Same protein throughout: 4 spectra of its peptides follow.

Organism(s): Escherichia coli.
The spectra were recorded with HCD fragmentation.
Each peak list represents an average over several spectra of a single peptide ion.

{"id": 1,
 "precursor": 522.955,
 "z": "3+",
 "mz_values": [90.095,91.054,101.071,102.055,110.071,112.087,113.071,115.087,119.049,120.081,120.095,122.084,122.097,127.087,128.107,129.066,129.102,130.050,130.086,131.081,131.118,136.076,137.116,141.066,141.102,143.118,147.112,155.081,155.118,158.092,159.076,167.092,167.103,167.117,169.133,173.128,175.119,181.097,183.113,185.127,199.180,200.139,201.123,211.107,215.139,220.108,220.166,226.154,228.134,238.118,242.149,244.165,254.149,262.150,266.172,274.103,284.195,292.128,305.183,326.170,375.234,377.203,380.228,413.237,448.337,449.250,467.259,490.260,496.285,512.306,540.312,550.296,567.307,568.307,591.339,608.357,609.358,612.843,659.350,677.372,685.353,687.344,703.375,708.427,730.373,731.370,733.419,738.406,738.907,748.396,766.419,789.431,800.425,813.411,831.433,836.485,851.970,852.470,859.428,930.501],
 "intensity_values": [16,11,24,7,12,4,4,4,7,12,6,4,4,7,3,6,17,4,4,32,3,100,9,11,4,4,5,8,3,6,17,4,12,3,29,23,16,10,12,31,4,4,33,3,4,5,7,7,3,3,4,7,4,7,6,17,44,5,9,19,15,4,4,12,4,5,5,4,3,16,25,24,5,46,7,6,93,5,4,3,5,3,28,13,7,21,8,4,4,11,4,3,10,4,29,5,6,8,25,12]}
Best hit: R(+10)VGGSTYQVPVEVR(+10)
Estimated confidence: 99%
Competing matches: n/a
Assigned peaks: 101.071 [imm. Q], 102.055 [imm. E], 136.076 [imm. Y], 167.117 [y1-H2O], 185.127 [y1], 284.195 [y2], 305.183 [y5 2+], 326.170 [int(PVE)], 380.228 [b4], 413.237 [y3], 449.250 [b5-H2O], 467.259 [b5], 512.306 [y4], 540.312 [a6], 550.296 [b6-H2O], 568.307 [b6], 609.358 [y5], 703.375 [a7], 708.427 [y6], 731.370 [b7], 831.433 [a8], 836.485 [y7], 859.428 [b8]

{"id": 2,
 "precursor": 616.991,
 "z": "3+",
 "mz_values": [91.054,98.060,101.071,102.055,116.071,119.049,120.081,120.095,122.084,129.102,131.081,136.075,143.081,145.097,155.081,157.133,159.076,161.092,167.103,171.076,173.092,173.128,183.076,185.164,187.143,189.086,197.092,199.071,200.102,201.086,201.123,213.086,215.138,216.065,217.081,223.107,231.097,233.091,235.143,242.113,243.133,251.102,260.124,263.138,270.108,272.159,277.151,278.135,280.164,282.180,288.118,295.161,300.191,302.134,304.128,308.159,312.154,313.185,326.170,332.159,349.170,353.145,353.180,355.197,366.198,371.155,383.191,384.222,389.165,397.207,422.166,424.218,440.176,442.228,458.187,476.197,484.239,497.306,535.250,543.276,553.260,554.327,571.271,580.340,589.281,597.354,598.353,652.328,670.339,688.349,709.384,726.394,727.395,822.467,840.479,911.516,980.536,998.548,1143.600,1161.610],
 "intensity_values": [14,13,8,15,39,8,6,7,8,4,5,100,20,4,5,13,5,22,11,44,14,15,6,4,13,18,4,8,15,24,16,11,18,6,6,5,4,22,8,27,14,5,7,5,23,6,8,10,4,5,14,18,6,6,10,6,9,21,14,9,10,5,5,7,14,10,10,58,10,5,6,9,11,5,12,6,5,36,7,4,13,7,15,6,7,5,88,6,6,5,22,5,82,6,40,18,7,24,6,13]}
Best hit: STAESIVYSALETLAQR(+10)
Estimated confidence: 99%
Competing matches: n/a
Assigned peaks: 101.071 [imm. Q], 102.055 [imm. E], 131.081 [int(SA-CO)], 136.075 [imm. Y], 145.097 [int(TA-CO)], 155.081 [int(TA-H2O)], 159.076 [int(SA)], 161.092 [a2], 171.076 [b2-H2O], 173.092 [int(TA)], 173.128 [int(SI-CO)], 183.076 [int(AE-H2O)], 187.143 [int(TL-CO)], 189.086 [b2], 199.071 [int(ES-H2O)], 200.102 [int(AQ)], 201.086 [int(AE)], 201.123 [int(SI)], 213.086 [int(ET-H2O)], 215.138 [int(TL)], 217.081 [int(ES)], 223.107 [int(YS-CO)], 231.097 [int(ET)], 233.091 [int(YS-H2O)], 235.143 [int(VY-CO)], 242.113 [b3-H2O], 243.133 [int(LE)], 251.102 [int(YS)], 260.124 [b3], 263.138 [int(VY)], 270.108 [int(AES-H2O)], 272.159 [int(SAL)], 282.180 [int(SIV-H2O)], 288.118 [int(AES)], 300.191 [int(SIV)], 302.134 [int(TAE)], 313.185 [y2], 355.197 [y6-H2O 2+], 371.155 [b4-H2O], 384.222 [y3], 389.165 [b4], 458.187 [b5-H2O], 476.197 [b5], 497.306 [y4], 571.271 [b6-H2O], 580.340 [y5-H2O], 589.281 [b6], 598.353 [y5], 670.339 [b7-H2O], 688.349 [b7], 709.384 [y6-H2O], 727.395 [y6], 822.467 [y7-H2O], 840.479 [y7], 911.516 [y8], 980.536 [y9-H2O], 998.548 [y9], 1143.600 [y10-H2O], 1161.610 [y10]

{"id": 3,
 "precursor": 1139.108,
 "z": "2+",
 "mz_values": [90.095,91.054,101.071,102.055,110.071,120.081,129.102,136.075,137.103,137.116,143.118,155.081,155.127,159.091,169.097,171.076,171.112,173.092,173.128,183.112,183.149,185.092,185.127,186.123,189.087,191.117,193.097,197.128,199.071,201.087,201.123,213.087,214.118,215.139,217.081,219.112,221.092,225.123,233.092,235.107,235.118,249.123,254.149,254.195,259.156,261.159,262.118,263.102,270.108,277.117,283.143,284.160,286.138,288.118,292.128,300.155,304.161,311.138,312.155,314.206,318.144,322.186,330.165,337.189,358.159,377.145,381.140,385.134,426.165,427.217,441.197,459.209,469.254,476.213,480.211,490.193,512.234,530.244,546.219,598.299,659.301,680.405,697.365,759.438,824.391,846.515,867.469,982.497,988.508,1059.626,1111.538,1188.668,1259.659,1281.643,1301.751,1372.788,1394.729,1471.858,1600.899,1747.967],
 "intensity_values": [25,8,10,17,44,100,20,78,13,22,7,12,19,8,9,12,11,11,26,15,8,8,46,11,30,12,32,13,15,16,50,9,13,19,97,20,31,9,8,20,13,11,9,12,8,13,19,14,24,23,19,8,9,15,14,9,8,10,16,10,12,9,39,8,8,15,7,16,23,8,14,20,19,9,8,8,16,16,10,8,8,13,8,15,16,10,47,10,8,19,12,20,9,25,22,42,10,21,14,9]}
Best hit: SELEAFEVALENVR(+10)PTVEVK(+8)
Estimated confidence: 99%
Competing matches: n/a
Assigned peaks: 102.055 [imm. E], 120.081 [imm. F], 137.116 [y1-H2O], 155.127 [y1], 189.087 [a2], 199.071 [b2-H2O], 217.081 [b2], 254.195 [y2], 300.155 [int(EVA)], 312.155 [b3-H2O], 330.165 [b3], 427.217 [int(PTVE)], 441.197 [b4-H2O], 459.209 [b4], 512.234 [b5-H2O], 530.244 [b5], 659.301 [b6-H2O], 680.405 [y6], 846.515 [y7], 1059.626 [y9], 1188.668 [y10], 1301.751 [y11], 1372.788 [y12], 1471.858 [y13], 1600.899 [y14], 1747.967 [y15]

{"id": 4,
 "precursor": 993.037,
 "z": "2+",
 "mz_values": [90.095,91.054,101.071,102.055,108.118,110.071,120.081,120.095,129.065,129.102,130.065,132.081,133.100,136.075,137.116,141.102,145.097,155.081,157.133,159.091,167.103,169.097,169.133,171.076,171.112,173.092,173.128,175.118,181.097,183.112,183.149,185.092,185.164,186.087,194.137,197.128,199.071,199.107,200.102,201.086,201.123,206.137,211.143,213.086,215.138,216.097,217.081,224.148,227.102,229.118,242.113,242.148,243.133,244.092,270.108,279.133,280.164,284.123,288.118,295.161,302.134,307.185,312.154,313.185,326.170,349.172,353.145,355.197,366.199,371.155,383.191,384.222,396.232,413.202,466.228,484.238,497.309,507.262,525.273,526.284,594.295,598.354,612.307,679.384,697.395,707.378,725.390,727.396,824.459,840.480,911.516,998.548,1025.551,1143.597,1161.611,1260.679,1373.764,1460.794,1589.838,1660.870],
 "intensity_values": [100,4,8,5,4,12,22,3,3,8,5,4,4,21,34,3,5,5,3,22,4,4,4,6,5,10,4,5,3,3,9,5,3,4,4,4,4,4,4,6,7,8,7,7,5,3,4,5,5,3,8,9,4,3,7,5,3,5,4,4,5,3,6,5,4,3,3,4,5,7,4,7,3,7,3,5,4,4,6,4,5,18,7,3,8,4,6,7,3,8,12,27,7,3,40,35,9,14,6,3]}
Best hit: K(+8)STAESIVYSALETLAQR(+10)
Estimated confidence: 99%
Competing matches: n/a
Assigned peaks: 101.071 [imm. Q], 102.055 [imm. E], 136.075 [imm. Y], 206.137 [b2-H2O], 224.148 [b2], 270.108 [int(AES-H2O)], 284.123 [int(TAE-H2O)], 288.118 [int(AES)], 302.134 [int(TAE)], 307.185 [b3-H2O], 313.185 [y2], 384.222 [y3], 396.232 [b4], 497.309 [y4], 507.262 [b5-H2O], 525.273 [b5], 526.284 [b5 isotope], 594.295 [b6-H2O], 598.354 [y5], 612.307 [b6], 697.395 [a7], 707.378 [b7-H2O], 725.390 [b7], 727.396 [y6], 824.459 [b8], 840.480 [y7], 911.516 [y8], 998.548 [y9], 1143.597 [y10-H2O], 1161.611 [y10], 1260.679 [y11], 1373.764 [y12], 1460.794 [y13], 1589.838 [y14], 1660.870 [y15]

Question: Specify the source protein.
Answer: Small ribosomal subunit protein uS7 (rpsG, P02359).

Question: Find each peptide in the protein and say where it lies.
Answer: KSTAESIVYSALETLAQR (36-53), STAESIVYSALETLAQR (37-53), SELEAFEVALENVRPTVEVK (57-76), RVGGSTYQVPVEVR (79-92).

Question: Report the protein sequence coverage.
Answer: Residues covered: 52; residues in the protein: 179; coverage: 29%.